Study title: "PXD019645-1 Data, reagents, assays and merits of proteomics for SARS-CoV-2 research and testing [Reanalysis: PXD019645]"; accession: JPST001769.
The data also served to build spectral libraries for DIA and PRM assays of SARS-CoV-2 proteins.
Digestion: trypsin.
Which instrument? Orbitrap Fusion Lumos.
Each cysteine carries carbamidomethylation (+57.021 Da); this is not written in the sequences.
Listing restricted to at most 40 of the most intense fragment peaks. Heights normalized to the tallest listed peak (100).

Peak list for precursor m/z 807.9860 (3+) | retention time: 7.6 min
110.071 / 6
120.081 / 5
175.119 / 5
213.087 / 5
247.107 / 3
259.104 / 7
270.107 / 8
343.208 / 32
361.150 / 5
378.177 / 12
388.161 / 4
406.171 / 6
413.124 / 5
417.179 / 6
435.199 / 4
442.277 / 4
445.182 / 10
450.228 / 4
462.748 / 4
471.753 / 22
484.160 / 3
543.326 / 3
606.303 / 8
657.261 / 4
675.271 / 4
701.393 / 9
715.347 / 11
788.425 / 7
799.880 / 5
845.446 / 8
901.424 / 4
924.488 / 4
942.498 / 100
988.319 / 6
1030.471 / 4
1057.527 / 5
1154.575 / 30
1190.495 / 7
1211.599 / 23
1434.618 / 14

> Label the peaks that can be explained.
* 175.12 = y1 +R
* 450.23 = y4 +STS
* 715.35 = y6 +HQ
* 901.42 = y7 +W
* 1030.47 = y8 +E
* 1190.50 = y9 +C
* 1434.62 = y11 +PF
* 413.12 = b3 +DCH
* 484.16 = b4 +A
* 988.32 = b8
* 110.07 = immonium H
* 120.08 = immonium F

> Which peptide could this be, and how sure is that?
DCHACTQDPFCEWHQSTSR [0.99]

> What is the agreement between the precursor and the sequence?
Expected m/z 807.9846; deviation +1.7 ppm.

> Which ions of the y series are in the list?
y1, y4, y6, y7, y8, y9 and y11.

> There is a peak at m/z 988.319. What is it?
mz=988.319; ion=b8; description=the first 8 residues (DCHACTQD), charge 1+

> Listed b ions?
b3, b4 and b8.